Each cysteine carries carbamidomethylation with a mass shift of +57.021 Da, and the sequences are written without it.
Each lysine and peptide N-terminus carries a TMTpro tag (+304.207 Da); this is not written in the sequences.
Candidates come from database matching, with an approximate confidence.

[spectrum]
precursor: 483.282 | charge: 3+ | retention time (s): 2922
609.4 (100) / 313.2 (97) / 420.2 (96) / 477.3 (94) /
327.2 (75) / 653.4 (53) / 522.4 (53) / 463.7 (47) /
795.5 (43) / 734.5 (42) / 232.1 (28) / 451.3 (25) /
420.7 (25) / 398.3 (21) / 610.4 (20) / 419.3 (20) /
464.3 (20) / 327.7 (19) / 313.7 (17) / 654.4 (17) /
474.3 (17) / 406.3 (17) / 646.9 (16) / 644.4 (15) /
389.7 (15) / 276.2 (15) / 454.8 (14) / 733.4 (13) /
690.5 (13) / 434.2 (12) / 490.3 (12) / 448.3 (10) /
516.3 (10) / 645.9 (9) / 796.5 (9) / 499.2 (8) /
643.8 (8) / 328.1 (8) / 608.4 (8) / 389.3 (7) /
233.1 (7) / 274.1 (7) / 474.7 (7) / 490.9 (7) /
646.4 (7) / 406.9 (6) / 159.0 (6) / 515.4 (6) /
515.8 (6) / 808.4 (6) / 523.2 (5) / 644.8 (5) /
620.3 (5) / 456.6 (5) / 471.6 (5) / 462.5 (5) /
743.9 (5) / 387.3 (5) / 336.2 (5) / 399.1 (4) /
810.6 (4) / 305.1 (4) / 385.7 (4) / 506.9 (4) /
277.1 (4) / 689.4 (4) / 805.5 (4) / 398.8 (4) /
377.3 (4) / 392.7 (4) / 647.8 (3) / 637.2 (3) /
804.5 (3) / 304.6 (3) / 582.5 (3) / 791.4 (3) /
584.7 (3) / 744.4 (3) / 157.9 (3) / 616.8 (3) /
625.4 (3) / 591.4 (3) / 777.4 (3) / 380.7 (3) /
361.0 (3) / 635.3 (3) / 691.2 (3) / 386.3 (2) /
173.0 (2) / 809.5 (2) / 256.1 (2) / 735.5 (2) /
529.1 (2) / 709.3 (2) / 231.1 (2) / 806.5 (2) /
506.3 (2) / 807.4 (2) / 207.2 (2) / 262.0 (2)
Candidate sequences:
1. NPHWSAK, high, 99%
PTMs: only the fixed ones | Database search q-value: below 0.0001 | Organism: Streptomyces formicae | Precursor neutral mass: 1446.824 Da
What each peak is:
* 327.2 = b3(2+)
* 398.3 = y4(2+)
* 419.3 = b1
* 420.2 = b4(2+)
* 451.3 = y1
* 454.8 = b5-H2O(2+)
* 463.7 = b5(2+)
* 477.3 = prec-H2O(3+)
* 490.3 = b6-H2O(2+)
* 499.2 = b6(2+) or b2-NH3
* 516.3 = b2
* 522.4 = y2
* 523.2 = y2 iso1
* 591.4 = y3-H2O
* 609.4 = y3
* 610.4 = y3 iso1
* 625.4 = a3
* 653.4 = b3
* 654.4 = b3 iso1
* 795.5 = y4
* 796.5 = y4 iso1

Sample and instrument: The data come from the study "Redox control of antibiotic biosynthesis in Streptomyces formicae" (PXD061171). The sample was obtained from Streptomyces formicae. Experimental condition: material: whole-cell biomass; medium: SFM agar; time: 5 days growth. Proteins were digested with trypsin. Instrument: Orbitrap Eclipse; fragmentation: CID. Fragment m/z values are accurate only to about 0.5.